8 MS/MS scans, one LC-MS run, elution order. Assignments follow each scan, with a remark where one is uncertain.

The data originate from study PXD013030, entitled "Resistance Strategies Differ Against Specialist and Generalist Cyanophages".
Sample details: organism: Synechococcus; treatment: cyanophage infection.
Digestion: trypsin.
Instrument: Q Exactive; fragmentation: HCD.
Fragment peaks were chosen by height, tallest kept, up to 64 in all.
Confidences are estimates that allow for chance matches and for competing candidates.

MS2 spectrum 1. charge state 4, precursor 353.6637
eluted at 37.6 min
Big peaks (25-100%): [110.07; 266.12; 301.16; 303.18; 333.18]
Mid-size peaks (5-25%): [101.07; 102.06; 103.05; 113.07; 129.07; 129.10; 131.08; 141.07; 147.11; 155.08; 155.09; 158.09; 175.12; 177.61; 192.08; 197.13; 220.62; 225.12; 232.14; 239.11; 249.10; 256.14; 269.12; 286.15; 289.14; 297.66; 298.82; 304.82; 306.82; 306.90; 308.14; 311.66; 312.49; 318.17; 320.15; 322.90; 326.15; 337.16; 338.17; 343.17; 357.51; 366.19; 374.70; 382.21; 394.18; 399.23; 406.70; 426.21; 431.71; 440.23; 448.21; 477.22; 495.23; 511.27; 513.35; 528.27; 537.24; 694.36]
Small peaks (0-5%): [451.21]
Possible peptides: unassigned

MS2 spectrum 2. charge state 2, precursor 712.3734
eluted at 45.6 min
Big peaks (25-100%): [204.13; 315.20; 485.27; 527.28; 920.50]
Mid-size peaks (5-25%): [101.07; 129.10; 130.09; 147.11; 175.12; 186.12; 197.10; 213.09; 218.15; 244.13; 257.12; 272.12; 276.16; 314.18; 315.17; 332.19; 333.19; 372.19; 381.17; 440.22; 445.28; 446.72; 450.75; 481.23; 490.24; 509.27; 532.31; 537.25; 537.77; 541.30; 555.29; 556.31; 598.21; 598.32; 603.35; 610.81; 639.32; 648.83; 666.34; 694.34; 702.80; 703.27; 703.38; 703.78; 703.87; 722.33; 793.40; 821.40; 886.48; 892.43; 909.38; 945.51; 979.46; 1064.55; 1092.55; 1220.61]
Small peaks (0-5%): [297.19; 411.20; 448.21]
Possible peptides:
#1 GRH[Carbamidomethyl]EGQVASLQGK (weak)
#2 GRHE[Carbamidomethyl]GQVASLQGK (very weak)
These differ only in where the modification sits.
Ion assignments (top candidate): 101.07 -> imm(Q); 129.10 -> y1-18; 130.09 -> y1-17; 147.11 -> y1; 186.12 -> y2-18; 197.10 -> b2-17; 204.13 -> y2; 314.18 -> y3-18; 315.17 -> y3-17; 332.19 -> y3; 411.20 -> b7^2; 445.28 -> y4; 446.72 -> b8^2; 481.23 -> b9-18^2; 490.24 -> b9^2; 532.31 -> y5; 537.25 -> b4; 537.77 -> b10-18^2; 603.35 -> y6; 610.81 -> b11^2; 639.32 -> b12^2; 694.34 -> a6; 722.33 -> b6; 793.40 -> a7; 821.40 -> b7; 892.43 -> b8; 979.46 -> b9; 1092.55 -> b10; 1220.61 -> b11

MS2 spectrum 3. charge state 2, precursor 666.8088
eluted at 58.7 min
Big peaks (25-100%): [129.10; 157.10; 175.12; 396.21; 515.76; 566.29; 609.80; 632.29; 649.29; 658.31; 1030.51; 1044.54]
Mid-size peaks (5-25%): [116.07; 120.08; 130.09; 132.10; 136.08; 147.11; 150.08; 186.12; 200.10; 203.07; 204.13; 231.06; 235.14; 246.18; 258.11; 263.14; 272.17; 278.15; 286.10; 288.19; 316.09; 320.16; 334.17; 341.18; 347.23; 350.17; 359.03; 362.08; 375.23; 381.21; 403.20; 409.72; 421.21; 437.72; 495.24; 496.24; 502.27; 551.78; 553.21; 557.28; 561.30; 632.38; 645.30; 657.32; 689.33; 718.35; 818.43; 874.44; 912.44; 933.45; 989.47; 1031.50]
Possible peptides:
#1 DDLDGKPE[Carbamidomethyl]QMK (very weak)
#2 DDLDGK[Carbamidomethyl]PEQMK (very weak)
These differ only in where the modification sits.
Ion assignments (top candidate): 129.10 -> y1-18; 130.09 -> y1-17; 147.11 -> y1; 203.07 -> a2; 231.06 -> b2; 278.15 -> y2; 437.72 -> y7^2; 495.24 -> y8^2; 551.78 -> y9^2; 689.33 -> y5; 874.44 -> y7; 989.47 -> y8

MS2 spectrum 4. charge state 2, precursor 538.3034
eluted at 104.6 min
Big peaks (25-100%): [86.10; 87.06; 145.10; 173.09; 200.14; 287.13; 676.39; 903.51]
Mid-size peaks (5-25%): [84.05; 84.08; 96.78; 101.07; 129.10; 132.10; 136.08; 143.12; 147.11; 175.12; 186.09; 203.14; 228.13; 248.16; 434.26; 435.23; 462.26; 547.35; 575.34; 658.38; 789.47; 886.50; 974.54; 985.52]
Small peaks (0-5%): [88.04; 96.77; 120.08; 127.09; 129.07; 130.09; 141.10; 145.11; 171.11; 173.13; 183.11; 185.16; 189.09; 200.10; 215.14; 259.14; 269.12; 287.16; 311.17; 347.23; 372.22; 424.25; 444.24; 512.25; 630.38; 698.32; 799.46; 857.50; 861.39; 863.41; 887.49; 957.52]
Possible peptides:
#1 TANITLS[Formyl]VTK (moderate)
#2 TANIT[Formyl]LSVTK (very weak)
These differ only in where the modification sits.
Ion assignments (top candidate): 84.08 -> imm(K-17); 86.10 -> imm(L/I); 87.06 -> imm(N); 129.10 -> y1-18; 130.09 -> y1-17; 145.10 -> a2; 147.11 -> y1; 173.09 -> b2; 186.09 -> internal AN; 200.14 -> internal NI-28; 215.14 -> internal IT; 228.13 -> internal NI; 248.16 -> y2; 259.14 -> a3; 269.12 -> b3-18; 287.13 -> b3; 347.23 -> y3; 444.24 -> y4-18; 462.26 -> y4; 575.34 -> y5; 658.38 -> y6-18; 676.39 -> y6; 789.47 -> y7; 903.51 -> y8; 957.52 -> y9-17; 974.54 -> y9

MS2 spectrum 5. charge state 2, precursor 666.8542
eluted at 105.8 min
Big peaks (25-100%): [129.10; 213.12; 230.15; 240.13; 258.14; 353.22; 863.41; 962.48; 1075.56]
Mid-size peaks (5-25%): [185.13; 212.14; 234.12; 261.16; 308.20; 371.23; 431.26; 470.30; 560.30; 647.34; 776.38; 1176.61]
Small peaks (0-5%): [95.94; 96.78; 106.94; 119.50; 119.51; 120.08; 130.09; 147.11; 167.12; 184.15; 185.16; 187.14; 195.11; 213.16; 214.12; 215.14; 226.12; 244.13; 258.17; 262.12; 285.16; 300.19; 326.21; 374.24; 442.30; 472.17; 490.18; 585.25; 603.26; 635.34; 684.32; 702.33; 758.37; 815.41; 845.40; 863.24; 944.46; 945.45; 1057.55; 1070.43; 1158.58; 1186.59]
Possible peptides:
#1 [Carbamidomethyl]-VTLVSESEGLNK (moderate)
Ion assignments: 129.10 -> a1; 130.09 -> y1-17; 147.11 -> y1; 185.16 -> internal LV-28; 187.14 -> internal TL-28; 213.16 -> internal LV; 215.14 -> internal TL; 230.15 -> a2; 240.13 -> b2-18; 244.13 -> y2-17; 258.14 -> b2; 261.16 -> y2; 285.16 -> internal GLN; 300.19 -> internal LVS; 353.22 -> b3-18; 371.23 -> b3; 374.24 -> y3; 431.26 -> y4; 442.30 -> a4; 470.30 -> b4; 560.30 -> y5; 647.34 -> y6; 758.37 -> y7-18; 776.38 -> y7; 845.40 -> y8-18; 863.41 -> y8; 944.46 -> y9-18; 945.45 -> y9-17; 962.48 -> y9; 1057.55 -> y10-18; 1075.56 -> y10; 1176.61 -> y11; 1186.59 -> b11

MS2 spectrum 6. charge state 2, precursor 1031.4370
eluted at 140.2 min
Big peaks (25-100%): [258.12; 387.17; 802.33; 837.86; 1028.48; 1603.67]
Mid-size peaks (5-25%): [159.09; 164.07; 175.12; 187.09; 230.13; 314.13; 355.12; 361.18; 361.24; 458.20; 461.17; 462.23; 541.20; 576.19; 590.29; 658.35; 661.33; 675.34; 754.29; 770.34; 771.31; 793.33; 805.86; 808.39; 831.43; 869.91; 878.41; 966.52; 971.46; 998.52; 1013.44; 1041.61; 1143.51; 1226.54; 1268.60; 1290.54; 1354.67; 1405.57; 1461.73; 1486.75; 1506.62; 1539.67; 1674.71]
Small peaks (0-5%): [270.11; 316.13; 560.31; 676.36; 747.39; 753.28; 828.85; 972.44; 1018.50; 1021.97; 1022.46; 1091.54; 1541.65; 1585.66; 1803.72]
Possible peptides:
#1 AWEAPTDM[Oxidation]N[Deamidated]GYFAQTGER at M+1 (strong)
Elemental formula: C89H125N23O32S; Cleavages seen: 15 of 17
Ion assignments: 159.09 -> imm(W); 175.12 -> y1; 230.13 -> a2; 258.12 -> b2; 314.13 -> internal PTD; 316.13 -> internal WE; 361.18 -> y3; 387.17 -> b3; 458.20 -> b4; 461.17 -> internal PTDM[Oxidation]; 462.23 -> y4; 576.19 -> internal PTDM[Oxidation]N[Deamidated]; 590.29 -> y5; 661.33 -> y6; 770.34 -> y14-64^2; 793.33 -> y14-18^2; 802.33 -> y14^2; 805.86 -> y15-64^2; 808.39 -> y7; 828.85 -> y15-18^2; 837.86 -> y15^2; 971.46 -> y8; 1028.48 -> y9; 1143.51 -> y10; 1226.54 -> y11-64; 1290.54 -> y11; 1405.57 -> y12; 1506.62 -> y13; 1539.67 -> y14-64; 1585.66 -> y14-18; 1603.67 -> y14; 1674.71 -> y15

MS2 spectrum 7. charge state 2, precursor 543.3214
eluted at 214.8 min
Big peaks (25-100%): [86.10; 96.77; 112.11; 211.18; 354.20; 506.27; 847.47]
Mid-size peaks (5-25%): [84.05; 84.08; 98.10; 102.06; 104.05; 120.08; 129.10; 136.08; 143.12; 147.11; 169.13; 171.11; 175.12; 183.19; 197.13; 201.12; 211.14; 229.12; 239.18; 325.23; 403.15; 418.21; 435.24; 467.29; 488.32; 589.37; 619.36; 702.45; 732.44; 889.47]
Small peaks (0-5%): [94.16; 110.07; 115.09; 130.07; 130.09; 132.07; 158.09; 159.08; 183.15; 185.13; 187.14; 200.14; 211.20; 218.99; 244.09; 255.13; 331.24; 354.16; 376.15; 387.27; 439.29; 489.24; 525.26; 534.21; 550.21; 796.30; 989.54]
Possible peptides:
#1 [Delta:H(2)C(2)]-VIDLLAPYR (strong)
Cleavages seen: 6 of 8
Ion assignments: 86.10 -> imm(L/I); 98.10 -> a1; 136.08 -> imm(Y); 158.09 -> y1-17; 175.12 -> y1; 185.13 -> internal LA; 201.12 -> internal ID-28; 211.18 -> a2; 229.12 -> internal ID; 239.18 -> b2; 354.20 -> b3; 418.21 -> y3-17; 435.24 -> y3; 439.29 -> a4; 467.29 -> b4; 489.24 -> y4-17; 506.27 -> y4; 619.36 -> y5; 732.44 -> y6; 847.47 -> y7

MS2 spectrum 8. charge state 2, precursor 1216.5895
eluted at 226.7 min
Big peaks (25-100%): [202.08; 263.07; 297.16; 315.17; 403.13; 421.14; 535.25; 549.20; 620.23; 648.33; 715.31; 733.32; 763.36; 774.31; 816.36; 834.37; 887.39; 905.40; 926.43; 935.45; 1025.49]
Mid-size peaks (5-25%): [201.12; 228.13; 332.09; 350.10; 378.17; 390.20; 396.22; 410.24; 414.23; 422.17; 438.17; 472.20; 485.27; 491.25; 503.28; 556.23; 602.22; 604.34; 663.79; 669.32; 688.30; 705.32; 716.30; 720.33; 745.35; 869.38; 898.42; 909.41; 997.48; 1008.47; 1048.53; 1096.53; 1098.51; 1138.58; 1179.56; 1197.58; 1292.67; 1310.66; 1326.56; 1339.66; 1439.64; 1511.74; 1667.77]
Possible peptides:
#1 DM[Dioxidation]SAQALTAYNQLLDYVINSLG (very weak)
Ion assignments: 390.20 -> y4; 485.27 -> y5-18; 503.28 -> y5; 1326.56 -> b12; 1439.64 -> b13; 1667.77 -> b15